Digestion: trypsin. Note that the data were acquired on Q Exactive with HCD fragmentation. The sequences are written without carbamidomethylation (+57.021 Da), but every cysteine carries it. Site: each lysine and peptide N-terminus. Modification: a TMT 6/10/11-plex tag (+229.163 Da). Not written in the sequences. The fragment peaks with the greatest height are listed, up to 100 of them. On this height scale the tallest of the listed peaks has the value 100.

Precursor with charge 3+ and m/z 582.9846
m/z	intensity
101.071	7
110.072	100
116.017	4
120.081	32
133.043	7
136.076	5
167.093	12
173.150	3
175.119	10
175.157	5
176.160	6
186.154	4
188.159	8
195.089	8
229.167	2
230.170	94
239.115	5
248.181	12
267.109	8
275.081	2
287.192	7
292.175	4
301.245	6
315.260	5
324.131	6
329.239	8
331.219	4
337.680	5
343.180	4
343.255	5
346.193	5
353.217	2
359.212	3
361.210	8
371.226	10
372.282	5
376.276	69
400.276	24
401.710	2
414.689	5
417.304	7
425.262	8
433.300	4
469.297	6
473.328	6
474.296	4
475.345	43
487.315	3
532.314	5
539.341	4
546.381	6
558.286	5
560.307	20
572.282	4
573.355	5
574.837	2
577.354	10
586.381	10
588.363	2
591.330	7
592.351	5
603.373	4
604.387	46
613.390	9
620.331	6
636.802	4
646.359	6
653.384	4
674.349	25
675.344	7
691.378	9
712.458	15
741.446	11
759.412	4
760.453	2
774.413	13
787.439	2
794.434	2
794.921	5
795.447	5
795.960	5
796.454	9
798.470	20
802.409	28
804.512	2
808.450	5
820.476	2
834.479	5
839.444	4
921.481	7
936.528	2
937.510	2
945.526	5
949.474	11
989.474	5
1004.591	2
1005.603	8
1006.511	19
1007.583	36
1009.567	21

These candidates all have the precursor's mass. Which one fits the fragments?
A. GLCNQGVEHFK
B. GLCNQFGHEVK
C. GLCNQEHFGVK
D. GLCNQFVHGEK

Option B: GLCNQFGHEVK. How many b and y ions does each candidate match? 7 for A, 14 for B, 9 for C and 9 for D.

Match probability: 0.99
Fragment matches: 101.071 imm(Q), 110.072 imm(H), 120.081 imm(F), 133.043 imm(C(cam)), 167.093 int GH-CO, 195.089 int GH, 230.170 tag ion, 239.115 int HE-CO, 267.109 int HE, 275.081 int CN, 287.192 b1, 324.131 int GHE, 371.226 y4++, 372.282 a2, 376.276 y1, 400.276 b2, 475.345 y2, 532.314 a3, 560.307 b3, 572.282 b8++, 586.381 y3-H2O, 604.387 y3, 636.802 b9++, 646.359 a4, 674.349 b4, 741.446 y4, 774.413 a5, 798.470 y5, 802.409 b5, 921.481 a6, 949.474 b6, 989.474 b7-NH3